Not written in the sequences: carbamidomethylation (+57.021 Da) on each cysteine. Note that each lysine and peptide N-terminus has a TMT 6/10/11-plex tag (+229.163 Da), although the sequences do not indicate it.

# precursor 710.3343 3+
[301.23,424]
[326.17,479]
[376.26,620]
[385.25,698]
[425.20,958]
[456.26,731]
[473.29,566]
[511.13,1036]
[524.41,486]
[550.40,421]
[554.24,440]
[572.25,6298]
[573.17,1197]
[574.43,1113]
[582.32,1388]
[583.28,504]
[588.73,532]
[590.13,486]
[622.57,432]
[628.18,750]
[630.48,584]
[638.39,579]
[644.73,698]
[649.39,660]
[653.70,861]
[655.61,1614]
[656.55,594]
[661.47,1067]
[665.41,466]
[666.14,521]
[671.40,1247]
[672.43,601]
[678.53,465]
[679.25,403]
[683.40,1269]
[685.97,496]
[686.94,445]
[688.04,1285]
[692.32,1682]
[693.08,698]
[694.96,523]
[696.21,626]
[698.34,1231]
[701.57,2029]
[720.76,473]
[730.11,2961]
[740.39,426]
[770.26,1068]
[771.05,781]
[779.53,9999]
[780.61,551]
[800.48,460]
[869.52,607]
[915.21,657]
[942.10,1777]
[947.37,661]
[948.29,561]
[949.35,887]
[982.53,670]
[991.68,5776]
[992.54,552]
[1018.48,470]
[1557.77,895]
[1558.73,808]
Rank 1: APLATGEDDDDEVPDLVE
Probability correct: 99%
PTMs: only the fixed ones; Intensity explained: 57%; Cleavages seen: 12 of 17; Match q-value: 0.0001; Neutral mass: 2127.981 Da; Order taken from the database: P2-L3, P14-L16
Peaks accounted for: 572.25 y5; 671.40 y6; 800.48 y7; 301.23 b1; 511.13 b3; 582.32 b4; 683.40 b5; 740.39 b6; 869.52 b7; 550.40 b9++; 730.11 b12++; 1557.77 b13; 779.53 b13++; 942.10 b16++; 991.68 b17++; 720.76 b12-H2O++; 770.26 b13-H2O++; 982.53 b17-H2O++; 573.17 y5 isotope; 583.28 b4 isotope; 672.43 y6 isotope; 1558.73 b13 isotope

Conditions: Source organism: Rattus norvegicus. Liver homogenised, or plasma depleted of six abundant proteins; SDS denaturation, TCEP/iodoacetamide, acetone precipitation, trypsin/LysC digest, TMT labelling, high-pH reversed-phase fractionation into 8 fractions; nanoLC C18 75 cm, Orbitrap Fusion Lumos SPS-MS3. The enzyme used for digestion was trypsin. Fragment spectra were generated by CID and measured on Orbitrap Fusion Lumos. Fragment tolerance: 0.5 m/z.